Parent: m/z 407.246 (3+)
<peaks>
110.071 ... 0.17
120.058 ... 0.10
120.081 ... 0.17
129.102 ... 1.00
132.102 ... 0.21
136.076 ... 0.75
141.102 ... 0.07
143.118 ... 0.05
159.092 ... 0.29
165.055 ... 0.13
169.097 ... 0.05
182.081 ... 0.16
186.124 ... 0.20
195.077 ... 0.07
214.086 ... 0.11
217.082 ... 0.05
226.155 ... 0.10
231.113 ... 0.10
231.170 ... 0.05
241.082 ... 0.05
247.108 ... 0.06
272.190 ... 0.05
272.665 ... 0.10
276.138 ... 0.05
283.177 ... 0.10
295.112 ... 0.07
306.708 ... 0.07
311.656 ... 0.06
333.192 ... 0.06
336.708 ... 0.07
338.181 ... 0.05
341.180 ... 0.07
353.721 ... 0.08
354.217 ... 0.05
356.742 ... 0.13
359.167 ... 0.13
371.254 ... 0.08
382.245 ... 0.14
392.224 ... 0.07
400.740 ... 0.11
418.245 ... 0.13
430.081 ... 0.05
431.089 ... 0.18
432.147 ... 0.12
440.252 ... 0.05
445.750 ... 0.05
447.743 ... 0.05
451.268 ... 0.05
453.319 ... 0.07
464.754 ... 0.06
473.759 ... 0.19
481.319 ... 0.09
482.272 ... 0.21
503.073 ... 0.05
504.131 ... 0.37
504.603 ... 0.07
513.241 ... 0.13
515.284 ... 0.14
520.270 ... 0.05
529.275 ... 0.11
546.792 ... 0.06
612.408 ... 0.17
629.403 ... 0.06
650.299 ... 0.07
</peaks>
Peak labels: y1 at 132.102 | y2 at 231.170 | y6 at 612.408 | y6²⁺ at 306.708 | b2 at 186.124 | b3 at 333.192 | b8²⁺ at 445.750 | b2-NH3 at 169.097 | imm F at 120.081
Peptide candidates:
1. GKFM(+15.99)KPGKVVL - 90%
Chemical formula: C57H98N14O13S | Theoretical neutral mass: 1218.7159 Da | Cleavages seen: 6 of 10 | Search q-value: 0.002 | Protein match: Large ribosomal subunit protein eL27 (RPL27, P61353) | Taxon: Homo sapiens | Precursor neutral mass: 1218.716 Da

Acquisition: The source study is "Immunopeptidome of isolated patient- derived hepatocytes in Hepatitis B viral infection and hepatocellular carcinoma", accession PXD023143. Species: Homo sapiens. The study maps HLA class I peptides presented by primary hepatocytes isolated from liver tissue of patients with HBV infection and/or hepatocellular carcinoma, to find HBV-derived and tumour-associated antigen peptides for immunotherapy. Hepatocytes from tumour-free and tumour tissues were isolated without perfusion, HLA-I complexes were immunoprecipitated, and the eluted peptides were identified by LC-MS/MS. The sample: extract: HLA-I bound peptides (immunoprecipitation). The experiment did not involve protease digestion of the sample. MS/MS on Orbitrap Fusion Lumos, fragmentation by HCD.